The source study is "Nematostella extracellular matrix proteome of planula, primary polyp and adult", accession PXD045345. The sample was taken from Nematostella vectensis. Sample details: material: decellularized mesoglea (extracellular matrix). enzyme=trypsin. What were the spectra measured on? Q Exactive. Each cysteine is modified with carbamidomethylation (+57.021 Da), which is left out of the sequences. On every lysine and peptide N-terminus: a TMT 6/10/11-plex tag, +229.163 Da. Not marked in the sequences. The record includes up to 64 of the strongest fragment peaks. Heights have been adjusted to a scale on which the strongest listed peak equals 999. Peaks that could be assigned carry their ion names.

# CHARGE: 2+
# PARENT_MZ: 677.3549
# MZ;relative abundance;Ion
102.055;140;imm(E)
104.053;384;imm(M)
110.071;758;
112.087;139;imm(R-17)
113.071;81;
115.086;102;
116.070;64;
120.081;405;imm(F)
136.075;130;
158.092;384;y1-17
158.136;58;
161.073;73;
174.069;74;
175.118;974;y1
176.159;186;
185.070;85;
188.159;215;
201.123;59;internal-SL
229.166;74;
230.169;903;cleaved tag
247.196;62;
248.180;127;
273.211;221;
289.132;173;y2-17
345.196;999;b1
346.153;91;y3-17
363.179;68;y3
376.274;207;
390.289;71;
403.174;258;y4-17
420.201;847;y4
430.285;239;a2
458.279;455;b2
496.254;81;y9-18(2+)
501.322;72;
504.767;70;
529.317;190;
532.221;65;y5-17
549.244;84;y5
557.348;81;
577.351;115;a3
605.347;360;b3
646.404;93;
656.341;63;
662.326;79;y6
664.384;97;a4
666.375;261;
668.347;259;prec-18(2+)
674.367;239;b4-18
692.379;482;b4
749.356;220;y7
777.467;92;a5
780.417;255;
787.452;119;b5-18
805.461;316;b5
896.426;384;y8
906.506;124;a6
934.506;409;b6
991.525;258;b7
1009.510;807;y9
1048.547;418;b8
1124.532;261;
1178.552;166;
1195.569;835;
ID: DLFSLEGGMR
P(correct): 0.99
Not ruled out: n/a
Monoisotopic mass: 1352.6961 Da
Matched intensity: 70%
Order not fixed by the main ion series: none